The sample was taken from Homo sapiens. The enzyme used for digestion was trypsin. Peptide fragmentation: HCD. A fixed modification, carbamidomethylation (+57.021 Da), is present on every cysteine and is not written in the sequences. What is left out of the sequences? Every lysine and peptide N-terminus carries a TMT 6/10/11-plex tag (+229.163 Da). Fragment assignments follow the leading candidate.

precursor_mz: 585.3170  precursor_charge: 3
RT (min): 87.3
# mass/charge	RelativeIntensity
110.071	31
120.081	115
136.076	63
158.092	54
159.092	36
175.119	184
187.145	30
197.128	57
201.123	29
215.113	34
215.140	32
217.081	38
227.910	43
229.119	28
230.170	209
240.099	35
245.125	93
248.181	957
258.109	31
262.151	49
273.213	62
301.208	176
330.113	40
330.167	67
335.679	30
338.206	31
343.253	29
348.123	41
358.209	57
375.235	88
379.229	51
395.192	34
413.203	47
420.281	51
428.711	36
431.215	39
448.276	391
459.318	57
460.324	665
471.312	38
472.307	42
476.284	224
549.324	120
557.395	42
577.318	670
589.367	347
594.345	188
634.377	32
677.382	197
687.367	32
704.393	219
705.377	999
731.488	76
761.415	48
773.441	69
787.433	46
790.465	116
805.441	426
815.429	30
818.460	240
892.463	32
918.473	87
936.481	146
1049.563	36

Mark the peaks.
705.38 = b4, 577.32 = b3, 805.44 = y7, 448.28 = b2, 589.37 = y5, 818.46 = b5, 476.28 = y4, 704.39 = y6, 230.17 = whole tag, 677.38 = a4, 175.12 = y1, 301.21 = b1, 936.48 = y8, 549.32 = a3, 790.47 = a5, 120.08 = imm F, 245.13 = y2-NH3, 375.24 = y3, 918.47 = y8-H2O, 330.17 = internal TDL, 273.21 = a1, 197.13 = internal LT-H2O, 358.21 = y3-NH3, 158.09 = y1-NH3, 420.28 = a2, 262.15 = y2, 787.43 = y7-H2O, 348.12 = internal MTD, 330.11 = internal MTD-H2O, 431.22 = internal TDLT, 217.08 = internal TD, 1049.56 = y9, 240.10 = internal EQ-H2O, 215.14 = internal LT, 687.37 = b4-H2O, 258.11 = internal EQ, 187.15 = internal LT-CO, 201.12 = internal LS, 229.12 = internal DL

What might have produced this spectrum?
- AFEQLMTDLTLSR (99%)

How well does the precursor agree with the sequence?
Error +0.5 ppm vs. calculated m/z 585.3167.

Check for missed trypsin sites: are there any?
No missed sites.

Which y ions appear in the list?
y1, y2, y3, y4, y5, y6, y7, y8 and y9.